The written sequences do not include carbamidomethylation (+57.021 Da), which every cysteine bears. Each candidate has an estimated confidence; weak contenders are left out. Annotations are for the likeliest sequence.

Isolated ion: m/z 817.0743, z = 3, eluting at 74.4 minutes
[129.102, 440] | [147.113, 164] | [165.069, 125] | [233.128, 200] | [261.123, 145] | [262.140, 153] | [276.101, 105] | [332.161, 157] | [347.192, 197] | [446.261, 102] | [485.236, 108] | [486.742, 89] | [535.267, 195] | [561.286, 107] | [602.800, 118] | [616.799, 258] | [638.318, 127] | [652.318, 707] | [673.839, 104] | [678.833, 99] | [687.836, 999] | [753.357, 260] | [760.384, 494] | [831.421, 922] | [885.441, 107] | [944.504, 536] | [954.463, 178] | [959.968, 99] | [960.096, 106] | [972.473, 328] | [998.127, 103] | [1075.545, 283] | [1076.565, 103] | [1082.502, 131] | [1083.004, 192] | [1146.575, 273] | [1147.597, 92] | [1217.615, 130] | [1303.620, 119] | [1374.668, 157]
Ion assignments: 129.102 [y1-H2O], 147.113 [y1], 233.128 [internal PY-CO], 261.123 [internal PY], 332.161 [internal PYA], 347.192 [y3], 446.261 [y4], 486.742 [b9²⁺], 535.267 [b10²⁺], 561.286 [y5], 616.799 [b11²⁺], 652.318 [b12²⁺], 678.833 [b13-H2O²⁺], 687.836 [b13²⁺], 753.357 [b14²⁺], 760.384 [y7], 831.421 [y8], 885.441 [b8], 944.504 [y9], 954.463 [b9-H2O], 972.473 [b9], 1075.545 [y10], 1146.575 [y11], 1217.615 [y12], 1303.620 [b12], 1374.668 [b13]
Putative peptide: VKADRDEASPYAAMLAAQDVAEK, probability 99%
Mods: none; Formula: C104H169N29O37S; Theoretical neutral mass: 2448.1955 Da; Mass error: +2.3 ppm; Protein match: 40S ribosomal protein S14 (LOC113500782, A0A7E5WBC0); Location: 62-84; Taxon: Trichoplusia ni; Order taken from the database: V1-A8, A17-Q18, A21-E22

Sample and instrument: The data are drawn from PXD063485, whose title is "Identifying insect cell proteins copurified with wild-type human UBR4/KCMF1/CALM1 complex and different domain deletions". Sampled organism(s): Trichoplusia ni. Sample details: strain: High Five cells; material: purified recombinant human UBR4/KCMF1/CALM1 complex with copurified insect proteins; extract: HisTrap affinity and size-exclusion purification. Protease for the digest: trypsin. Fragmentation: HCD; instrument: Orbitrap Exploris 480.